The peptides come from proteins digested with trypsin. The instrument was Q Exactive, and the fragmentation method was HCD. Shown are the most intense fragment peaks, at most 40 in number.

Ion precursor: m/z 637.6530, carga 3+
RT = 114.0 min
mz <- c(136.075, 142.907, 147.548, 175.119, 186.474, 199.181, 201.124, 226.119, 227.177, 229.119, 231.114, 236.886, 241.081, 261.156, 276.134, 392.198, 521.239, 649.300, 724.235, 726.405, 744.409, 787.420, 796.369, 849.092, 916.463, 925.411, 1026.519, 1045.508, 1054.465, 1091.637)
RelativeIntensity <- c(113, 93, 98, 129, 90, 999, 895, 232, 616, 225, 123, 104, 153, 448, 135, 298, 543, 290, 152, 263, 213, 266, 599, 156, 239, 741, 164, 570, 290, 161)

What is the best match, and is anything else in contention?
LILSTDTLEEFQEMNK [almost certain]

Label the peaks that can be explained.
199.181 = a2; 201.124 = internal LS; 925.411 = y7; 227.177 = b2; 796.369 = y6; 521.239 = y4; 261.156 = y2; 392.198 = y3; 1054.465 = y8; 649.300 = y5; 726.405 = b7-H2O; 744.409 = b7; 276.134 = internal FQ

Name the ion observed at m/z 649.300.
What appears at m/z 649.300 is y5, namely the last 5 residues (QEMNK), charge 1+.

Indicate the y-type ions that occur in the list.
y2, y3, y4, y5, y6, y7 and y8.

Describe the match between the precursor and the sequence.
The error is +1.5 ppm relative to the theoretical m/z of 637.6520.